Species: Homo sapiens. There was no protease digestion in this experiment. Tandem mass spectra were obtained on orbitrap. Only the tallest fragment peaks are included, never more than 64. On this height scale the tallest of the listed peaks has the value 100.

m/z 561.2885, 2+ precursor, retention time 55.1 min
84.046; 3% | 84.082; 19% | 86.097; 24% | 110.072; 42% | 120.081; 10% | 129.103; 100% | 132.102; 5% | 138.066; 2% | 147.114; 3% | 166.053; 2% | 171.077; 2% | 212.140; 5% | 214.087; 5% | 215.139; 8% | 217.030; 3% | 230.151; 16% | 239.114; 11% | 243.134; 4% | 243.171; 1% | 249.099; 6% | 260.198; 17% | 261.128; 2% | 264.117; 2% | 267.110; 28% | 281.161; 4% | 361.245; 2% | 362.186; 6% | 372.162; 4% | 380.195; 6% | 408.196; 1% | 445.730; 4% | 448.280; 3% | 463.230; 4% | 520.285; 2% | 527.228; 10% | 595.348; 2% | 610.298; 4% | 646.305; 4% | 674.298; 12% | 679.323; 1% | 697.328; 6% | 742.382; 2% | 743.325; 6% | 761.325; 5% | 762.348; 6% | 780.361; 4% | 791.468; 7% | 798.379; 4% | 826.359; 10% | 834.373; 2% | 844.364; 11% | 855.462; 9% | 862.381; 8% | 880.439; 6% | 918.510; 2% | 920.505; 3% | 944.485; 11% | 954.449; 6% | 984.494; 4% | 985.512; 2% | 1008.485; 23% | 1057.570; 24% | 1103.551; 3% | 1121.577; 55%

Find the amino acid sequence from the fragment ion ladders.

Precursor m/z 561.2885, charge 2+, neutral mass 1120.562 Da.

y ladder, starting at 19.018 for water plus a proton, read from the C-terminus:
y1 132.102: +113.084 = L/I
y2 260.198: +128.096 = K
y3 361.245: +101.047 = T
y4 448.280: +87.035 = S
y5 595.348: +147.068 = F
y6 742.382: +147.034 = M(+15.99)
y7 855.462: +113.080 = L/I
y8 984.494: +129.032 = E
Gap between the last y ion and the whole peptide (MH+): 137.08 = H

From a start of one proton (1.007), the b ions read from the N-terminal end:
b2 267.110: +266.103 = possibly E + H (order not shown)
b3 380.195: +113.085 = L/I
b4 527.228: +147.033 = M(+15.99)
b5 674.298: +147.070 = F
b6 761.325: +87.027 = S
b7 862.381: +101.056 = T
The gap from the last b ion to the whole peptide (MH+, less water) is 241.18, which corresponds to possibly K + L/I (order not shown)

This spectrum was matched to HELM(+15.99)FSTKI, which has a computed mass of 1120.559 Da. The ladders do not distinguish L from I.

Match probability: 99%
Peak labels: imm. H (110.072) | b2 (267.110) | imm. L/I (86.097) | imm. K-NH3 (84.082) | y2 (260.198) | b5 (674.298) | b7-H2O (844.364) | a2 (239.114) | b4 (527.228) | imm. F (120.081) | y7 (855.462) | b7 (862.381) | y7-CH4SO (791.468) | b6-CH4SO (697.328) | b3 (380.195) | b3-H2O (362.186) | b6-H2O (743.325) | b2-H2O (249.099) | y1 (132.102) | b6 (761.325) | a5 (646.305) | b6-H2O²⁺ (372.162) | b4-CH4SO (463.230) | b5-CH4SO (610.298) | y8 (984.494) | b7-CH4SO (798.379) | y4 (448.280) | y8-CH4SO (920.505) | imm. E-H2O (84.046) | y3 (361.245) | y5 (595.348) | y6 (742.382) | b4²⁺ (264.117) | internal-LM(+15.99)F (408.196) | y2-NH3 (243.171)